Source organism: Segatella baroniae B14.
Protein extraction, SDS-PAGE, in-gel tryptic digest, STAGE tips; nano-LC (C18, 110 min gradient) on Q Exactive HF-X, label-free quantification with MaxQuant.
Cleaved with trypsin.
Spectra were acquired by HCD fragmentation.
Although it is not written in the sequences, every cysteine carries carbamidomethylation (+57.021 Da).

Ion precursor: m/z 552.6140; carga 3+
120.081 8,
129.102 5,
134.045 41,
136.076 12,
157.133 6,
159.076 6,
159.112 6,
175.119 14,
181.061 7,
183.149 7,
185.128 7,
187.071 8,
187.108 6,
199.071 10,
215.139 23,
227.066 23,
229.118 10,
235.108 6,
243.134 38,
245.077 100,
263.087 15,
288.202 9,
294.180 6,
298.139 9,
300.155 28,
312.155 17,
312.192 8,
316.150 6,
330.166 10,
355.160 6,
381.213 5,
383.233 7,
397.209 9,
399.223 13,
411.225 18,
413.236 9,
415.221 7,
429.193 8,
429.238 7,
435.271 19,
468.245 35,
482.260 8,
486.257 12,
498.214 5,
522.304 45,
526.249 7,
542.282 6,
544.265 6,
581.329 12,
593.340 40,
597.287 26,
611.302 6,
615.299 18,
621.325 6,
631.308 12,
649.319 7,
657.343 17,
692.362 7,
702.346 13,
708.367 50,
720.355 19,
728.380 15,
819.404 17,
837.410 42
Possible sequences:
  SPITSYAVEDASFLR, 99%
Modifications: none; Formula: C74H114N18O25; Share of listed intensity explained: 43%; Bond coverage: 11 of 14; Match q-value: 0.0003; Protein match: Outer membrane protein (PBR_0606, D8DZK0)
Fragment annotation: 120.08 imm F; 136.08 imm Y; 175.12 y1; 288.20 y2; 294.18 internal PIT-18; 300.16 internal AVE; 312.19 internal PIT; 381.21 b4-18; 399.22 b4; 435.27 y3; 468.25 b5-18; 486.26 b5; 522.30 y4; 593.34 y5; 621.33 a6; 631.31 b6-18; 649.32 b6; 692.36 a7; 702.35 b7-18; 708.37 y6; 720.36 b7; 819.40 y7-18; 837.41 y7